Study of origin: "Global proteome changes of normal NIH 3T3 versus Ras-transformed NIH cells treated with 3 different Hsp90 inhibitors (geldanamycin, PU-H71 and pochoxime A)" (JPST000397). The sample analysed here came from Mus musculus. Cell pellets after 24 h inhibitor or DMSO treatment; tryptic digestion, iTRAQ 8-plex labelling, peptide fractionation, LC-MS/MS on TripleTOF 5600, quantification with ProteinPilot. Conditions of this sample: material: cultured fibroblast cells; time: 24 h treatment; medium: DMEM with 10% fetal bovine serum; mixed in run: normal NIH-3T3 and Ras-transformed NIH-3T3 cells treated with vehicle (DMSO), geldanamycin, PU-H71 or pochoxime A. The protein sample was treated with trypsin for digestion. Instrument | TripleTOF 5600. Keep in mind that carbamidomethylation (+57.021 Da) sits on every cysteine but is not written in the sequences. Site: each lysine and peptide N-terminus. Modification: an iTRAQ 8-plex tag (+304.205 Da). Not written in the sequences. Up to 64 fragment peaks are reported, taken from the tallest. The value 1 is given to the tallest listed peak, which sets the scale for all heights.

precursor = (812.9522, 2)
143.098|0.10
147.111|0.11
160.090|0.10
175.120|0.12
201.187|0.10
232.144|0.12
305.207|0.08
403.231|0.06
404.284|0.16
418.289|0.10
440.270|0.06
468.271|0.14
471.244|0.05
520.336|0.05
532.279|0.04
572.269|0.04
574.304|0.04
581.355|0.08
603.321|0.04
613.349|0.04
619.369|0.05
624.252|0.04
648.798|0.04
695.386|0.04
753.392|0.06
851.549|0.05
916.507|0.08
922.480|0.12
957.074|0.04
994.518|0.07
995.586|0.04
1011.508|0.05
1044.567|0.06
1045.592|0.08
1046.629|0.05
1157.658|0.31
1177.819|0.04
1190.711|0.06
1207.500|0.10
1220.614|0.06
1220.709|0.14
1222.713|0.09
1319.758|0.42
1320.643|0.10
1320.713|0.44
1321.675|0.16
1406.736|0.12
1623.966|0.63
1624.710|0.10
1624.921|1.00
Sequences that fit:
  YLQSLLAEVER [very likely]
Molecular formula: C66[13C]7H121N18[15N]O22; Calculated mass: 1623.9139 Da; Precursor mass error: -14.8 ppm; Explained intensity: 32%; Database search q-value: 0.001; Protein match: Luc7-like protein 3 (Luc7l3, Q5SUF2); Species: Mus musculus; Neutral mass: 1623.890 Da
Peak identities:
y1	175.120
y3	403.231
y4	532.279
y5	603.321
y8	916.507
y9	1044.567
y10	1157.658
b1	468.271
b2	581.355
b8	1222.713
prec	1624.921